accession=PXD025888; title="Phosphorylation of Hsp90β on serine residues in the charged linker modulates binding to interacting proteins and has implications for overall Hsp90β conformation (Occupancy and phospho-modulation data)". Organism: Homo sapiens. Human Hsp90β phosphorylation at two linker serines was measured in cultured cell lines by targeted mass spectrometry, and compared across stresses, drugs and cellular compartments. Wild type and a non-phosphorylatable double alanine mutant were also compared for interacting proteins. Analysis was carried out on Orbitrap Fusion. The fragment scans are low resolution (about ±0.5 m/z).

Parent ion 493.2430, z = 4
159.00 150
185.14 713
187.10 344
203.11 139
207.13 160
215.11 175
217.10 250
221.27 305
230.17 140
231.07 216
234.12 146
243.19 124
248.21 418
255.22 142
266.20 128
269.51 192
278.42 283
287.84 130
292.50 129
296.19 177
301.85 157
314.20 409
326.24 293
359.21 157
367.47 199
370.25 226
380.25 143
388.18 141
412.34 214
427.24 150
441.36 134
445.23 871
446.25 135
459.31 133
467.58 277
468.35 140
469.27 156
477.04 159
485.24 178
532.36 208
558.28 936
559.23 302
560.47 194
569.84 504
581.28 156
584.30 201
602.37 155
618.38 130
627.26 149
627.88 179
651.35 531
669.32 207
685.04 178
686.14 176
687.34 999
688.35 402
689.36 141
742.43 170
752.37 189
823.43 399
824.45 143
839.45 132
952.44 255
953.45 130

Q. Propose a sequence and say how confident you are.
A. K(+8)K(+8)DVDDDGEEK(+8)ELMER(+10)
Chance of being right: 99%

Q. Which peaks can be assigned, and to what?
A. 185.14 = y1; 255.22 = b2-18; 296.19 = y2-18; 301.85 = b5^2; 314.20 = y2; 359.21 = b6^2; 370.25 = b3-18; 388.18 = b3; 412.34 = y6^2; 427.24 = y3-18; 445.23 = y3; 446.25 = y3 13C; 459.31 = a4; 469.27 = b4-18; 558.28 = y4; 559.23 = y4 13C; 569.84 = y9^2; 584.30 = b5-18; 602.37 = b5; 627.26 = y10^2; 669.32 = y5-18; 685.04 = y11^2; 687.34 = y5; 688.35 = y5 13C; 742.43 = y12^2; 823.43 = y6; 824.45 = y6 13C; 952.44 = y7; 953.45 = y7 13C

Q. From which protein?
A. ATP-binding cassette sub-family F member 1 (ABCF1, Q8NE71), residues 85 to 100.